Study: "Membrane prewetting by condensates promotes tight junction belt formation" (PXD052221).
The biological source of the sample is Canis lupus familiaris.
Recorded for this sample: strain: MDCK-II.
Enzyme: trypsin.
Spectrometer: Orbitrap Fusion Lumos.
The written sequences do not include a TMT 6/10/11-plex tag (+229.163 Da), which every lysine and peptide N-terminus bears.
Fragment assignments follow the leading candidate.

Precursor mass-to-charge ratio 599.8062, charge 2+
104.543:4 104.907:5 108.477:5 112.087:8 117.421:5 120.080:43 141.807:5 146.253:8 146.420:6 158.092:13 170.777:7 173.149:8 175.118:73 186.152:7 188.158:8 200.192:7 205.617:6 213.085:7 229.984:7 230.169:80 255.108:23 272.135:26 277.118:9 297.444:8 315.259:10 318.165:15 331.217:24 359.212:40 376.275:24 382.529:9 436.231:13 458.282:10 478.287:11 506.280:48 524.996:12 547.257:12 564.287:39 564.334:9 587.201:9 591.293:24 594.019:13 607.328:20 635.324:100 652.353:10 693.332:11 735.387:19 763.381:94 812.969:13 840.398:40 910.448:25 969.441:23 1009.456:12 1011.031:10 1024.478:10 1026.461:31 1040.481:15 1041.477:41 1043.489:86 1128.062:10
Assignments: y1+ = 175.118 | y3+ = 436.231 | y4+ = 564.287 | y5+ = 693.332 | y6+ = 840.398 | b1+ = 359.212 | b2+ = 506.280 | b3+ = 635.324 | b4+ = 763.381 | b5+ = 910.448 | y1-NH3+ = 158.092 | y2-NH3+ = 272.135 | y4-NH3+ = 547.257 | a1+ = 331.217 | a2+ = 478.287 | a3+ = 607.328 | a4+ = 735.387 | prec-NH3++ = 591.293 | int(FE) = 277.118 | immonium R-NH3 = 112.087 | immonium F = 120.080 | intact tag = 230.169
Candidate sequences:
1. EFEQFNR | 0.99
Theoretical neutral mass: 1197.5981 Da | Precursor error: -0.2 ppm | Matched intensity: 61% | Source protein: VPS50 subunit of EARP/GARPII complex (VPS50, A0A8C0S7Q6) | Taxon: Canis lupus | Measured neutral mass: 1197.598 Da